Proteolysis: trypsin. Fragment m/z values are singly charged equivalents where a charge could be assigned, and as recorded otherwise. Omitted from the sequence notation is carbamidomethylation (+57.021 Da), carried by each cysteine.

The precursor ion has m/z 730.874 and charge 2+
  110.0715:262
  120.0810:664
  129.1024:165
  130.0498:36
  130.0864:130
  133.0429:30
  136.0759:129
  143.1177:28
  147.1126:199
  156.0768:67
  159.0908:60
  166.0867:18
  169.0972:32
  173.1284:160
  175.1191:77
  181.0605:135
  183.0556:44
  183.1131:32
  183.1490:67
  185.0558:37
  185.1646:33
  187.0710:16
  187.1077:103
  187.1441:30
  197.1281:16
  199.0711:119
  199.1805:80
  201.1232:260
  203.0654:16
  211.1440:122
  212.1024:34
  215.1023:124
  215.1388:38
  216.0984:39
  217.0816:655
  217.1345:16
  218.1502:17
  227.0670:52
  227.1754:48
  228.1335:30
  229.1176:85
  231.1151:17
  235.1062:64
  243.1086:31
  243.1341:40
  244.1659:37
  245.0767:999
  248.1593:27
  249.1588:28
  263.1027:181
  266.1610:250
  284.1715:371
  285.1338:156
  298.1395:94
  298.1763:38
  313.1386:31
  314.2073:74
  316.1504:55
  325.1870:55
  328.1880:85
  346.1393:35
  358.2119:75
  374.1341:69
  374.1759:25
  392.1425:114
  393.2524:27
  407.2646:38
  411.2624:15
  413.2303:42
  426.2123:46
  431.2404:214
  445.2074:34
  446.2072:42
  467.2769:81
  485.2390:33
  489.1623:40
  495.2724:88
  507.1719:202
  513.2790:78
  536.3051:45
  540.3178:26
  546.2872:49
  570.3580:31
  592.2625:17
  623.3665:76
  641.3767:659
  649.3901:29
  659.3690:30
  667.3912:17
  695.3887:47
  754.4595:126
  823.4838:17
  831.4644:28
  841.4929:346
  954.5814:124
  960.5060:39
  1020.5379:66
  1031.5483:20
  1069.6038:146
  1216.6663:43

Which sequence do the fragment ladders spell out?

The precursor appears at m/z 730.874 with charge 2+; its neutral mass is 1459.733 Da.

The y series goes from the C-terminus, and its starting value is water plus a proton (19.018):
y1 147.1126: +128.0948 = K
y2 284.1715: +137.0589 = H
y3 431.2404: +147.0689 = F
y5 641.3767: +210.1363 = a gap that fits L/I + P (order open)
y6 754.4595: +113.0828 = L/I
y7 841.4929: +87.0334 = S
y8 954.5814: +113.0885 = L/I
y9 1069.6038: +115.0224 = D
y10 1216.6663: +147.0625 = F
Interval from the last y ion to the full peptide (MH+): 244.07 = a gap that fits D + E, or M(+15.99) + P (order open)

The b-ion series, read from the N-terminus, with a start of 1.007 (one proton):
b2 245.0767: +244.0694 = a gap that fits D + E, or M(+15.99) + P (order open)
b3 392.1425: +147.0658 = F
b4 507.1719: +115.0294 = D

Result: (244.0694 Da)FDLSL(210.1363 Da)FHK, incomplete where a mass is shown. Read L as L or I.

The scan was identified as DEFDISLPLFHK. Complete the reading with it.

244.0694 = DE (calculated 244.070)
210.1363 = PL (calculated 210.137)
Total: 1459.735 Da calculated, 1459.733 Da from the precursor.

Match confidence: very high
Matched peaks:
m/z 245.0767: b2+
m/z 120.0810: imm F
m/z 641.3767: y5+
m/z 217.0816: a2+
m/z 284.1715: y2+
m/z 841.4929: y7+
m/z 110.0715: imm H
m/z 201.1232: internal-IS
m/z 266.1610: y2-H2O+
m/z 431.2404: y3+
m/z 507.1719: b4+
m/z 147.1126: y1+
m/z 263.1027: internal-FD
m/z 129.1024: y1-H2O+
m/z 173.1284: internal-IS-CO
m/z 285.1338: internal-FH
m/z 1069.6038: y9+
m/z 130.0864: y1-NH3+
m/z 754.4595: y6+
m/z 954.5814: y8+
m/z 211.1440: internal-LP
m/z 392.1425: b3+
m/z 298.1395: internal-DIS-H2O
m/z 495.2724: internal-PLFH
m/z 229.1176: internal-DI
m/z 358.2119: internal-PLF
m/z 314.2073: internal-ISL
m/z 374.1341: b3-H2O+
m/z 183.1490: internal-LP-CO
m/z 235.1062: internal-FD-CO
m/z 316.1504: internal-DIS
m/z 227.0670: b2-H2O+
m/z 1216.6663: y10+
m/z 413.2303: y3-H2O+
m/z 489.1623: b4-H2O+
m/z 298.1763: internal-SLP
m/z 183.1131: internal-IS-H2O
m/z 823.4838: y7-H2O+
m/z 411.2624: internal-ISLP